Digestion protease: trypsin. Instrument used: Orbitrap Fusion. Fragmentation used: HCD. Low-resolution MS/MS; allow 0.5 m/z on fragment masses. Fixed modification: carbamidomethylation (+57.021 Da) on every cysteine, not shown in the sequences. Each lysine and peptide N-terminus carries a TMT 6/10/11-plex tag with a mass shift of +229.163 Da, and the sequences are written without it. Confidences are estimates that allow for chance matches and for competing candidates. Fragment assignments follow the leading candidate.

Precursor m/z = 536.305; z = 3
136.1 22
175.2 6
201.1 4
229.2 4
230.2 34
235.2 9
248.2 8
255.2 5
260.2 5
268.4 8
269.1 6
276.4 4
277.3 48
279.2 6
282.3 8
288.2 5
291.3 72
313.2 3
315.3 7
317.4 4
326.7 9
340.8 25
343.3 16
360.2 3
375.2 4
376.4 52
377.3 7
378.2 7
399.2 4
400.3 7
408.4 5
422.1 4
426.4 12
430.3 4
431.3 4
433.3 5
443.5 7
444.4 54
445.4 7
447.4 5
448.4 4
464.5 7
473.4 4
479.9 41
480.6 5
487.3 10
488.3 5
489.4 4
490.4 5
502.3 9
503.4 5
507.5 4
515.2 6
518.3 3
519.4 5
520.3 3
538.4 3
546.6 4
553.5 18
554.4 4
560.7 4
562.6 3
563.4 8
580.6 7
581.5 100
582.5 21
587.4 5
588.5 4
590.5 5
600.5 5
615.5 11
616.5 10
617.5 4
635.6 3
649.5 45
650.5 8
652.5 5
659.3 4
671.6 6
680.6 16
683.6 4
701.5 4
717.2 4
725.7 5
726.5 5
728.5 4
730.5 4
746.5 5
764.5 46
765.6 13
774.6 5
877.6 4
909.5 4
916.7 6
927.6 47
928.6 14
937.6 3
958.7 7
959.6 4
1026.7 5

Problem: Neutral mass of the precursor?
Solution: The neutral mass is 1605.893 Da, from (m/z − 1.00728) × 3.

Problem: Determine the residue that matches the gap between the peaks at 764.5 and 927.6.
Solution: With a residue mass of 163.1, tyrosine (Y) matches the gap of 163.1.

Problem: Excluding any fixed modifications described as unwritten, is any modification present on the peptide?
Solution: No reportable modification.

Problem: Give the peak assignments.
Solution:
376.4 y1
649.5 y3
764.5 y4
927.6 y5
1026.7 y6
343.3 b1
444.4 b2
581.5 b3
291.3 b3++
680.6 b4
340.8 b4++
958.7 b6
479.9 b6++
519.4 y2-NH3
426.4 b2-H2O
563.4 b3-H2O
315.3 a1
553.5 a3
136.1 immonium Y
377.3 y1 isotope
445.4 b2 isotope
650.5 y3 isotope
765.6 y4 isotope
928.6 y5 isotope
959.6 b6 isotope

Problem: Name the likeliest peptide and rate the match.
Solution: LTHVYDLCK
Estimated confidence: confident

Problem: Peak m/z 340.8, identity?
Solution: The peak at m/z 340.8 is b4++: the first 4 residues (LTHV), charge 2+.